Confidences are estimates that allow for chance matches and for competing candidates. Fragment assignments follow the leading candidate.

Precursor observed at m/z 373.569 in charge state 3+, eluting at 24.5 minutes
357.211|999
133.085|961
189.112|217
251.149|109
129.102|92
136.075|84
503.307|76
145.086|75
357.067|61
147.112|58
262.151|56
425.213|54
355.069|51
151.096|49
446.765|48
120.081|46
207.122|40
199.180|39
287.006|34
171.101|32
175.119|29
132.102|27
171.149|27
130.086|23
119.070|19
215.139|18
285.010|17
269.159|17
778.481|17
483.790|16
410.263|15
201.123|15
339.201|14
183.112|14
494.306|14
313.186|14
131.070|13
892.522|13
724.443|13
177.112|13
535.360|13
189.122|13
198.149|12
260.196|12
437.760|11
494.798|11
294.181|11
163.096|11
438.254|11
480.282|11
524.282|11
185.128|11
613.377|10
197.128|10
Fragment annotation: 120.081 Imm-F, 129.102 y1-H2O, 130.086 y1-NH3, 147.112 y1, 199.180 a2, 294.181 y2, 437.760 y7-H2O^2, 438.254 y7-NH3^2, 446.765 y7^2, 494.306 y8-H2O^2, 494.798 y8-NH3^2, 503.307 y8^2, 535.360 y4, 778.481 y6, 892.522 y7
Best candidate: ILNDKKLFK, highly likely, 90%
Theoretical neutral mass: 1117.6859 Da
Matched intensity: 13%
Cleavages seen: 6 of 8
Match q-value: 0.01
Source protein: Probable ATP-dependent RNA helicase DDX59 (DDX59, Q5T1V6)
Protein's organism: Homo sapiens
Stretches of unproven order: D4-K5, K6-L7

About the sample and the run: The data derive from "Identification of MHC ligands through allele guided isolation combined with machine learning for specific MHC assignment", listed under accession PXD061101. Sample species: Homo sapiens. Experimental condition: strain: LP-1; material: cell line MHC class I immunopeptides; extract: sequential acetonitrile elution (mix). The peptides were measured without protease digestion. Spectra were recorded on Q Exactive using HCD fragmentation.